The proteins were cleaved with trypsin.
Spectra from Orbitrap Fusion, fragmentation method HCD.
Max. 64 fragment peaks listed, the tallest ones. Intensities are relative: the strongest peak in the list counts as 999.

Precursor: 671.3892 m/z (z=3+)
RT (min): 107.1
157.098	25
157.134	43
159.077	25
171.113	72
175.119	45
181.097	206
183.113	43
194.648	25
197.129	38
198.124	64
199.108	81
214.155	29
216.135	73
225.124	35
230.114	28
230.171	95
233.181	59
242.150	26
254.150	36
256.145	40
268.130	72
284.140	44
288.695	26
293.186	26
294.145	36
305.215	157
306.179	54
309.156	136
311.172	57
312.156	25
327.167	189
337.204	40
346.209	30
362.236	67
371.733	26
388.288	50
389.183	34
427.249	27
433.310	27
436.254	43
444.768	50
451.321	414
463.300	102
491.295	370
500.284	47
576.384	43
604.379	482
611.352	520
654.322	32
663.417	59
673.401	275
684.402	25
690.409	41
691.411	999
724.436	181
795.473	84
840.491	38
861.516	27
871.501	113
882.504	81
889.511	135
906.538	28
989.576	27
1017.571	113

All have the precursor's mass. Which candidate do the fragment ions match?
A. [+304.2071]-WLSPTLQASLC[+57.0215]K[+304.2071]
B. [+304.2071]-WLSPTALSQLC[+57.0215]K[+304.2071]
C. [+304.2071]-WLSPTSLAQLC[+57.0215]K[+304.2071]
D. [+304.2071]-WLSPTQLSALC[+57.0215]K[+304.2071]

Answer: D ([+304.2071]-WLSPTQLSALC[+57.0215]K[+304.2071]).

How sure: 0.99
Interpreted peaks:
m/z 159.077: SA internal
m/z 171.113: PT-28 internal
m/z 181.097: PT-18 internal
m/z 199.108: PT internal
m/z 214.155: QL-28 internal
m/z 230.114: TQ internal
m/z 242.150: QL internal
m/z 305.215: cleaved tag
m/z 306.179: y2^2
m/z 309.156: PTQ-18 internal
m/z 327.167: PTQ internal
m/z 433.310: y1-18
m/z 451.321: y1
m/z 463.300: a1
m/z 491.295: b1
m/z 576.384: a2
m/z 604.379: b2
m/z 611.352: y2
m/z 663.417: a3
m/z 673.401: b3-18
m/z 691.411: b3
m/z 724.436: y3
m/z 795.473: y4
m/z 861.516: a5
m/z 871.501: b5-18
m/z 882.504: y5
m/z 889.511: b5
m/z 989.576: a6
m/z 1017.571: b6